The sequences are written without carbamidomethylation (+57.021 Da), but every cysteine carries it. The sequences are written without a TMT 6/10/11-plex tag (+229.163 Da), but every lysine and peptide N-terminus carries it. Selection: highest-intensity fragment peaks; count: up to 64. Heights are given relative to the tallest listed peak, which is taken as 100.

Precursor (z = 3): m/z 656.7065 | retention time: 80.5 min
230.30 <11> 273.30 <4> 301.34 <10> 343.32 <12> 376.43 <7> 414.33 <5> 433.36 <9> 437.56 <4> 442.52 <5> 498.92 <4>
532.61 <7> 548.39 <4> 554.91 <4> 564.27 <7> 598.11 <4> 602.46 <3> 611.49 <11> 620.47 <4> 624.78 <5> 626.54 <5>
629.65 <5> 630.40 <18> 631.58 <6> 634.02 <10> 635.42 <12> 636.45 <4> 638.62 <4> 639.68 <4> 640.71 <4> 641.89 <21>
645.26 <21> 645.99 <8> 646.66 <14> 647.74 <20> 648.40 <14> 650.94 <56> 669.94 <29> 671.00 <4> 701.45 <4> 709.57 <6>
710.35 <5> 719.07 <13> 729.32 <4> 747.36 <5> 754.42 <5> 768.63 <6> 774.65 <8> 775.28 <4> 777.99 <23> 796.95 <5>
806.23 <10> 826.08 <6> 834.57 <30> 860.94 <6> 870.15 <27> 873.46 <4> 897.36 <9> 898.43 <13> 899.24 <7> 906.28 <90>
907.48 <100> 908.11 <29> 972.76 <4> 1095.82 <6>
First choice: unidentified

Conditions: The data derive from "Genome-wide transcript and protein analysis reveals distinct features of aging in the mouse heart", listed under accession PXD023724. The sample was obtained from Mus musculus. The sample: strain: Diversity Outbred; material: heart; mixed in run: 10 mice of ages 6, 12 and 18 months, both sexes. Proteins were cut into peptides with trypsin. The mass spectrometer used was Orbitrap Fusion, with CID as the fragmentation method. Expect fragment mass errors of up to 0.5 m/z.